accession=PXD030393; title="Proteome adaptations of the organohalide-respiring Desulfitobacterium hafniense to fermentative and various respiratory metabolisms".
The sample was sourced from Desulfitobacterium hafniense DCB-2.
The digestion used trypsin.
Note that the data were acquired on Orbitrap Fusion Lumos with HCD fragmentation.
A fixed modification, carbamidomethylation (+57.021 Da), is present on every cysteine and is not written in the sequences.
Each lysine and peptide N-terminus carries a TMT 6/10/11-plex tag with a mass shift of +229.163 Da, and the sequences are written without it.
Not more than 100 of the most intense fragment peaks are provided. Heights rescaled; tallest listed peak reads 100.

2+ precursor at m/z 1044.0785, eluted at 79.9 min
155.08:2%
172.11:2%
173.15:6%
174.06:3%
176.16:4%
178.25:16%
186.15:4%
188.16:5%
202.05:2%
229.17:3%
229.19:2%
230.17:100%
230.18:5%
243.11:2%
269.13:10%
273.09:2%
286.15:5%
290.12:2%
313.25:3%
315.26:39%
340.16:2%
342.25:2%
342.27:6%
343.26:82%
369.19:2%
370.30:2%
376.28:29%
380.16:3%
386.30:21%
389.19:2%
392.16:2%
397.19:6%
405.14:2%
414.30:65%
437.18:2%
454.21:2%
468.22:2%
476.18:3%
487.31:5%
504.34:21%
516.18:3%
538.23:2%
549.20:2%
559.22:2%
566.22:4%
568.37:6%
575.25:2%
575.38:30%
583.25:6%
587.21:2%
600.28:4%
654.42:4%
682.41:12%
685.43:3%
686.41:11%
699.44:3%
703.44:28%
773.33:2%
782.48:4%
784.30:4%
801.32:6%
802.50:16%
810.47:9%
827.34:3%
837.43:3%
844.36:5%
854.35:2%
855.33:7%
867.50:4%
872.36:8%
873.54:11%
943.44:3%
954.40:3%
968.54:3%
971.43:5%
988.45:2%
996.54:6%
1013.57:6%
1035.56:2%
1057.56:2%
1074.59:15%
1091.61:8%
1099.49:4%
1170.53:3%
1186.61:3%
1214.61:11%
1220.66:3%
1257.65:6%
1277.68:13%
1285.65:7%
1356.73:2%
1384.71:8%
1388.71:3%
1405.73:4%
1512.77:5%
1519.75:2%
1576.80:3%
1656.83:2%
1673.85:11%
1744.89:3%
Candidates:
1) LAPGNQGEW[+31.9898]AVQAQK (0.90)
Modifications: dioxidation on W9
Formula: C86[13C]8H149N23[15N]2O28
Mass error: +10.1 ppm
Share of listed intensity explained: 79%
Cleavages seen: 14 of 14
Species: Desulfitobacterium hafniense
Neutral mass: 2086.142 Da
Order not fixed by the main ion series: none
Assigned peaks:
mz,ion
376.28,y1+
504.34,y2+
575.38,y3+
703.44,y4+
802.50,y5+
873.54,y6+
1091.61,y7+
1220.66,y8+
1277.68,y9+
1405.73,y10+
1576.80,y12+
1673.85,y13+
837.43,y13++
1744.89,y14+
343.26,b1+
414.30,b2+
568.37,b4+
682.41,b5+
810.47,b6+
867.50,b7+
996.54,b8+
1214.61,b9+
1285.65,b10+
1384.71,b11+
1512.77,b12+
487.31,y2-NH3+
685.43,y4-H2O+
686.41,y4-NH3+
1074.59,y7-NH3+
1388.71,y10-NH3+
1656.83,y13-NH3+
315.26,a1+
386.30,a2+
654.42,a5+
782.48,a6+
968.54,a8+
1186.61,a9+
1257.65,a10+
1356.73,a11+
1035.56,parent-NH3++
155.08,int(PG)
243.11,int(NQ)
269.13,int(PGN)
290.12,int(W[+31.9898]A)
340.16,int(APGN)
389.19,int(W[+31.9898]AV)
397.19,int(PGNQ)
405.14,int(GEW[+31.9898])
454.21,int(PGNQG)
476.18,int(GEW[+31.9898]A)
583.25,int(PGNQGE)
230.17,whole tag